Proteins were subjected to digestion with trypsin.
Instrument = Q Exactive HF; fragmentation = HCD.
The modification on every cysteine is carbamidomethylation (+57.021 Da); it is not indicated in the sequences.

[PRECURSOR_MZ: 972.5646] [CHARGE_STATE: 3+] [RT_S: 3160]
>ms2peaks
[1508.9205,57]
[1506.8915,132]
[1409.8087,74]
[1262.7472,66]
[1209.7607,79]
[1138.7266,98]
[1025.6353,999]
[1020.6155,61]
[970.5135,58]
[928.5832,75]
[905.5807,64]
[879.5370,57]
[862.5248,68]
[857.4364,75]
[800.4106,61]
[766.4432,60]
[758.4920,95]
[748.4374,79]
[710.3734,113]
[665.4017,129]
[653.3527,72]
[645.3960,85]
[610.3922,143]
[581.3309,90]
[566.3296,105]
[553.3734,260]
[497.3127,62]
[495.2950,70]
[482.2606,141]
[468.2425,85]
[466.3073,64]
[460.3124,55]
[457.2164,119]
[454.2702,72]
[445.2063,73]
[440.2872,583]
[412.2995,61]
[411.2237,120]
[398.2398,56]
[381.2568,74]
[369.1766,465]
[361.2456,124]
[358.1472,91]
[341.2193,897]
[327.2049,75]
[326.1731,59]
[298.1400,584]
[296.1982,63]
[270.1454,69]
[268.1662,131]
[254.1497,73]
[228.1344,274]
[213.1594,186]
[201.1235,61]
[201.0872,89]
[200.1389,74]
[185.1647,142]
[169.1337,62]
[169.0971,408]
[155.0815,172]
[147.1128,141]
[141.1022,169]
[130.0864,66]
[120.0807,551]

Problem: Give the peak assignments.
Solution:
147.1128	y(1) +K
361.2456	y(3) +TI
460.3124	y(4) +V
645.3960	y(6) +NA
758.4920	y(7) +L
928.5832	y(9) +GI
1025.6353	y(10) +P
1138.7266	y(11) +L
1209.7607	y(12) +A
1506.8915	y(15) +PAE
213.1594	b(2) +IV
341.2193	b(3) +Q
440.2872	b(4) +V
553.3734	b(5) +I
610.3922	b(6) +G
905.5807	b(9) +PVV
1020.6155	b(10) +D
1262.7472	b(12) +IE
1409.8087	b(13) +F
130.0864	y(1)-NH3
185.1647	a(2)
141.1022	internal PA-CO
155.0815	internal GP
169.0971	internal PA
200.1389	internal VQ-CO
201.0872	internal AE
201.1235	internal VT
228.1344	internal VQ
254.1497	internal GPV
268.1662	internal IGP
296.1982	internal PVV
298.1400	internal PAE
327.2049	internal VQV
369.1766	internal PAEA
398.2398	internal QVIG
411.2237	internal PVVD
445.2063	internal EFPA
482.2606	internal PAEAL
495.2950	internal PGILN
566.3296	internal PGILNA
653.3527	internal PVVDIE
120.0807	F immonium

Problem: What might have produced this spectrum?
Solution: IVQVIGPVVDIEFPAEALPGILNAVTIK
Conf.: almost certain
Not ruled out: none close

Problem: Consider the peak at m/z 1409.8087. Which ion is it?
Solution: mz=1409.8087; ion=b(13); description=the first 13 residues (IVQVIGPVVDIEF), charge 1+

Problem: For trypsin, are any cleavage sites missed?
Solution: None were missed.

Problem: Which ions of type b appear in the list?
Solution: b2, b3, b4, b5, b6, b9, b10, b12 and b13.